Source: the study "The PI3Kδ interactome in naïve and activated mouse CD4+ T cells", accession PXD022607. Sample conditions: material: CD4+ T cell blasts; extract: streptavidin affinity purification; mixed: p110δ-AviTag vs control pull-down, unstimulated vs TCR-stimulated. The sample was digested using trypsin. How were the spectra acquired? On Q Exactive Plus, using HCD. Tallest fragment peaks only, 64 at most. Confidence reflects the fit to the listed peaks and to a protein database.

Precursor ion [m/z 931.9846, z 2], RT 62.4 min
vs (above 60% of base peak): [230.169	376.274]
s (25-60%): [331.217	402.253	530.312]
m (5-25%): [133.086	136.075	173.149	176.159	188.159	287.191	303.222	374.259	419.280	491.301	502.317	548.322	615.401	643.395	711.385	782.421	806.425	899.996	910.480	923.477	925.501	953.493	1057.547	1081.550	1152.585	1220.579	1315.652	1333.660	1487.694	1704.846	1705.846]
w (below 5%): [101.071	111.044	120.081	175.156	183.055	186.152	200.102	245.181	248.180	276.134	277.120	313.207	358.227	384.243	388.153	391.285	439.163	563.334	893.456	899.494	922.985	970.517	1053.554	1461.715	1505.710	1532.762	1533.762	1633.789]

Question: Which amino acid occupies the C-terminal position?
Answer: Lysine, K.

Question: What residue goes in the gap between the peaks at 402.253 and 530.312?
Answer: Measured gap 128.059 versus residue mass 128.059: a match to glutamine (Q).

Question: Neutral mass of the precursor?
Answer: 1861.955 Da, found by subtracting 1.00728 from the m/z and multiplying the difference by 2.

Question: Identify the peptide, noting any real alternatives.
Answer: [TMT6plex]-TAQIM[Dioxidation]FQAYGDK[TMT6plex]
Match probability: 90%
Other contenders: none

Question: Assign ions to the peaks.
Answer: 101.07 = immonium Q | 120.08 = immonium F | 136.08 = immonium Y | 200.10 = internal AQ | 230.17 = whole tag | 276.13 = internal FQ | 277.12 = internal IM[Dioxidation] | 303.22 = a1 | 331.22 = b1 | 374.26 = a2 | 376.27 = y1 | 384.24 = b2-H2O | 402.25 = b2 | 439.16 = internal M[Dioxidation]FQ | 491.30 = y2 | 502.32 = a3 | 530.31 = b3 | 548.32 = y3 | 615.40 = a4 | 643.40 = b4 | 711.39 = y4 | 782.42 = y5 | 806.43 = b5 | 893.46 = y6-NH3 | 910.48 = y6 | 922.99 = precursor-H2O++ | 923.48 = precursor-NH3++ | 925.50 = a6 | 953.49 = b6 | 1053.55 = a7 | 1057.55 = y7 | 1081.55 = b7 | 1152.59 = b8 | 1220.58 = y8 | 1315.65 = b9 | 1333.66 = y9 | 1461.72 = y10 | 1487.69 = b11 | 1532.76 = y11 | 1533.76 = y11 isotope

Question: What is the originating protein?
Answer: Acetyl-CoA carboxylase 1 (Acaca, Q5SWU9), residues 1552 to 1563.

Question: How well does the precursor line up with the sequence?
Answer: m/z calculated: 931.9898. Resulting error: -5.5 ppm.